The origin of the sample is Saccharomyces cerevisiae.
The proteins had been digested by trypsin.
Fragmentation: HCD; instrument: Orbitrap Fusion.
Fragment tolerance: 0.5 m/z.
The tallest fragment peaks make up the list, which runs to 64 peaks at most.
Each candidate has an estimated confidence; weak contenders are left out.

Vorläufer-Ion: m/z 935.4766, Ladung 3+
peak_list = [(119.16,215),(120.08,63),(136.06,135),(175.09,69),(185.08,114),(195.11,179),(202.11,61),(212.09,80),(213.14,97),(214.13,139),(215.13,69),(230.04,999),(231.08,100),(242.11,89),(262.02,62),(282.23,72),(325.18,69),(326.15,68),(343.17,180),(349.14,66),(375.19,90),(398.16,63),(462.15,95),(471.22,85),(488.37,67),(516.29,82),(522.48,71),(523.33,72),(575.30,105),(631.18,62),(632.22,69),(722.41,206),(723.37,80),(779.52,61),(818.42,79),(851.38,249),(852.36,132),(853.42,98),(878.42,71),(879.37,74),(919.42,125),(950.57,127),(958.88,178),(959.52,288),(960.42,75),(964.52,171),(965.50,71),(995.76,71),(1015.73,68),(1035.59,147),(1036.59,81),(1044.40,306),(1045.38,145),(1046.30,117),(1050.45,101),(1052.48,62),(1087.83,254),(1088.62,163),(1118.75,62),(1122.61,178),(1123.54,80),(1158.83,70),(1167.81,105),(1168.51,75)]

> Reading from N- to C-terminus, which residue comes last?
R, that is, arginine.

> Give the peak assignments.
175.09: y1+ | 202.11: a2+ | 212.09: b2-H2O+ | 213.14: b2-NH3+ | 230.04: b2+ | 325.18: b3-H2O+ | 343.17: b3+ | 471.22: b4+ | 488.37: y4+ | 575.30: y5+ | 631.18: b5+ | 722.41: y6+ | 723.37: y6+ isotope | 851.38: y7+ | 852.36: y7+ isotope | 958.88: y16++ | 964.52: y8+ | 965.50: y8+ isotope | 1015.73: y17++ | 1035.59: y9+ | 1036.59: y9+ isotope | 1044.40: y18++ | 1087.83: y19++ | 1122.61: y10+ | 1123.54: y10+ isotope | 1167.81: y20++

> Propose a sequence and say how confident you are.
TQLQC(cam)SGLPNHLWFSAIEFSTIVR (prob. 99%)

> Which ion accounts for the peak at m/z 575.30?
The peak at m/z 575.30 belongs to y5+, i.e. the last 5 residues (STIVR), charge 1+.

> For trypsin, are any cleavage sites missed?
Count: 0.

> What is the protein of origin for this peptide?
Transposon Ty1-BL Gag-Pol polyprotein (TY1B-BL, Q12490), residues 784 to 807 (shared; other genes: 31).

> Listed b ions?
b2, b3, b4 and b5.